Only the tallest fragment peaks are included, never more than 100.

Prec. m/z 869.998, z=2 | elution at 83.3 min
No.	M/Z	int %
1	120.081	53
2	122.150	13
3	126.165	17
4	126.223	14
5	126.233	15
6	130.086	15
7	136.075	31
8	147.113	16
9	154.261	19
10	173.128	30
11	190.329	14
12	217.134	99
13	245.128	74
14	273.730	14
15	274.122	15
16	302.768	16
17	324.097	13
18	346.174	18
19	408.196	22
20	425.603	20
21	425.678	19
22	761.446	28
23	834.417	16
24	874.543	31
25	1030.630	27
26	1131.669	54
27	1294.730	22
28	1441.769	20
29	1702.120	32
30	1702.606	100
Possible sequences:
- SLPFYTGVLGMTLLVK: 0.90
Modifications: none
Chemical formula: C83H135N17O21S
Calculated monoisotopic mass: 1737.9739 Da
Explained intensity: 35%
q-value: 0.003
Species: Drosophila melanogaster
Measured neutral mass: 1737.981 Da
Order taken from the database: S1-F4, G7-V8, G10-V15
Fragment ions:
- 1131.669: y11
- 120.081: F immonium
- 874.543: y8
- 136.075: Y immonium
- 173.128: a2
- 761.446: y7
- 1030.630: y10
- 1294.730: y12
- 147.113: y1
- 130.086: y1-NH3

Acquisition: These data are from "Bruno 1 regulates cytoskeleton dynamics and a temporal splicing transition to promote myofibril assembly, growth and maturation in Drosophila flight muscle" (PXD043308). Source species: Drosophila melanogaster. The study examines how the CELF family RNA-binding protein Bruno 1 (Bru1) controls myofibril assembly, growth and maturation and a developmental splicing transition in Drosophila indirect flight muscle. Whole-proteome label-free mass spectrometry compared control (w1118) and bru1 mutant (bru1M2) flight muscle at 72 h after puparium formation and in 1-day adults, with 4 biological replicates per genotype, alongside mRNA-Seq. Conditions of this sample: material: flight muscle. enzyme=trypsin. The measurements used Q Exactive HF as the mass spectrometer and HCD for fragmentation.